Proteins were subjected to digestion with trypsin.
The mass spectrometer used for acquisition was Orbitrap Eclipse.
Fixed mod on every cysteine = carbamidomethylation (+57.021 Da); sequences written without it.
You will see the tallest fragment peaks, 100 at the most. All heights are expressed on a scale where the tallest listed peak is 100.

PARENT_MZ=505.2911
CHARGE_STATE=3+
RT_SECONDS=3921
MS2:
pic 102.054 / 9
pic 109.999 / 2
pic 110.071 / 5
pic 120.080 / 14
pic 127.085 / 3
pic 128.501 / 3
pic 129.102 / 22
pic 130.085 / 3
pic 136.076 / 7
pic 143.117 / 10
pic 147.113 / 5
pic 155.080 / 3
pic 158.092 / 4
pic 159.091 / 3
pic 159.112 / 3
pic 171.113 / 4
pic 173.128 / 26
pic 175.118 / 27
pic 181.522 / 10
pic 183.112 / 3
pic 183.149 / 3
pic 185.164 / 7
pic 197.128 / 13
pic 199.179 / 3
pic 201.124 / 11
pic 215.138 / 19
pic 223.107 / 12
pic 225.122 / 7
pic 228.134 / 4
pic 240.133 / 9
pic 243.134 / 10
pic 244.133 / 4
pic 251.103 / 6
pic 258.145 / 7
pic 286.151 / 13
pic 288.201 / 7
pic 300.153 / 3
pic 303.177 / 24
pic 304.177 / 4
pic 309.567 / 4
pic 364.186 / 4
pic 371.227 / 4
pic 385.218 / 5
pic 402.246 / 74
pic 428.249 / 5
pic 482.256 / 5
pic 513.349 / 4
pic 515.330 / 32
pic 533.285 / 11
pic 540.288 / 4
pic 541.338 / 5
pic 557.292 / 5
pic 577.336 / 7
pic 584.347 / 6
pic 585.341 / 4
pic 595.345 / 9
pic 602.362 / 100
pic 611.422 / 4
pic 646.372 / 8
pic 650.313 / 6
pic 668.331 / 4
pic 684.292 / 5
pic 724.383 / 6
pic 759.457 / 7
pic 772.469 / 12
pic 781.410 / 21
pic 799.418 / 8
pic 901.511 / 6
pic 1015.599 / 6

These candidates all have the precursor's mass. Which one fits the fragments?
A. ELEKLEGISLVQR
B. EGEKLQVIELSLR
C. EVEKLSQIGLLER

A: ELEKLEGISLVQR.

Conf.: 0.99
Assignments: 175.118 y1 | 303.177 y2 | 402.246 y3 | 515.330 y4 | 602.362 y5 | 772.469 y7 | 901.511 y8 | 243.134 b2 | 799.418 b7 | 158.092 y1-17 | 286.151 y2-17 | 385.218 y3-17 | 584.347 y5-18 | 585.341 y5-17 | 225.122 b2-18 | 482.256 b4-18 | 595.345 b5-18 | 724.383 b6-18 | 781.410 b7-18 | 102.054 a1 | 215.138 a2 | 143.117 GI-28 internal | 171.113 GI internal | 173.128 IS-28 internal | 183.112 IS-18 internal | 201.124 IS internal | 228.134 VQ internal | 240.133 EK-18 internal | 258.145 EK internal | 300.153 LEG internal | 371.227 LEK internal | 428.249 KLEG internal
Likely also present: SYLIGAVMR [z=2] - 251.103 b2 | 364.186 b3 | 533.285 y5 | 646.372 y6 | 759.457 y7